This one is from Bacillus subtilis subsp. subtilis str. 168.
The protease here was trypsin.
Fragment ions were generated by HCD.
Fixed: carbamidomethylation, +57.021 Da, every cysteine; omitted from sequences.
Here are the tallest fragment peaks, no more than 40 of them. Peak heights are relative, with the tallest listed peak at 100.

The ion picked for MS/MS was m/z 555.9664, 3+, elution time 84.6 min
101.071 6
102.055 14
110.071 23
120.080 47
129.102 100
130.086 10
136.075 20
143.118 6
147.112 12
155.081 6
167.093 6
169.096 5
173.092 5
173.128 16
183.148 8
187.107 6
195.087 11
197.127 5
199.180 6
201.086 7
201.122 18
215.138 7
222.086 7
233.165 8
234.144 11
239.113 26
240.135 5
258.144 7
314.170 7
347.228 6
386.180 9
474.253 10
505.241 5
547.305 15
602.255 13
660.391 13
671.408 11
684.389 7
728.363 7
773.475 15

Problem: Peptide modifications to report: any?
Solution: No, nothing to report.

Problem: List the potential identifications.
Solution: THFTDYKLIAELSK
Match confidence: confident, 99%

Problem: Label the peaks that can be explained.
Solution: 147.11 -> y1, 234.14 -> y2, 347.23 -> y3, 547.31 -> y5, 660.39 -> y6, 773.48 -> y7, 239.11 -> b2, 386.18 -> b3, 602.26 -> b5, 129.10 -> y1-18, 130.09 -> y1-17, 173.09 -> int AE-28, 173.13 -> int LS-28, 201.09 -> int AE, 201.12 -> int LS, 314.17 -> int IAE, 102.06 -> imm(E), 110.07 -> imm(H), 120.08 -> imm(F), 136.08 -> imm(Y)

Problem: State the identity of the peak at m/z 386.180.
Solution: That's b3 at m/z 386.180, in other words the first 3 residues (THF), charge 1+.

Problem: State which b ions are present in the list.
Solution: b2, b3 and b5.